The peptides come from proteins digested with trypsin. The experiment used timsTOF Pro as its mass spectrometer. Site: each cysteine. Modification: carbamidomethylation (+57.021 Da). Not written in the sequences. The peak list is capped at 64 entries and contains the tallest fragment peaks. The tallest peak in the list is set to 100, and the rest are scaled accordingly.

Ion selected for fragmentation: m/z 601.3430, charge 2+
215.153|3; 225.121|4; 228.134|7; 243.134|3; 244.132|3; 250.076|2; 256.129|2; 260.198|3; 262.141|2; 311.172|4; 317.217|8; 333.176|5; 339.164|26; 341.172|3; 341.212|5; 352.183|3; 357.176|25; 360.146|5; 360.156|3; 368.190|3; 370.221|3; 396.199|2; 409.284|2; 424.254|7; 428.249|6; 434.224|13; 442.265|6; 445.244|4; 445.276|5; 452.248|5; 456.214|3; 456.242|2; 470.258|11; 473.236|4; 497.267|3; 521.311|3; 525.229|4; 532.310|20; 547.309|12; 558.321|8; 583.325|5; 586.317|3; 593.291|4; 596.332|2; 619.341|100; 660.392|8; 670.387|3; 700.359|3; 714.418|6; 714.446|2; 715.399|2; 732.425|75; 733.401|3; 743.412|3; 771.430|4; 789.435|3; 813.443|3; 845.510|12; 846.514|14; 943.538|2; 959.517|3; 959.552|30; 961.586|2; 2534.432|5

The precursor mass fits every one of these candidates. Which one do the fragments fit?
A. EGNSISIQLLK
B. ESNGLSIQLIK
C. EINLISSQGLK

Pick C, EINLISSQGLK. Matched b and y fragment ions: 1 for A, 1 for B and 11 for C.

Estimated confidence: 0.99
Marked peaks: 225.121 is b2-H2O; 228.134 is int(IN); 243.134 is b2; 260.198 is y2; 317.217 is y3; 339.164 is b3-H2O; 357.176 is b3; 428.249 is y4-NH3; 442.265 is a4; 445.276 is y4; 452.248 is b4-H2O; 470.258 is b4; 532.310 is y5; 619.341 is y6; 714.418 is y7-H2O; 715.399 is y7-NH3; 732.425 is y7; 845.510 is y8; 959.552 is y9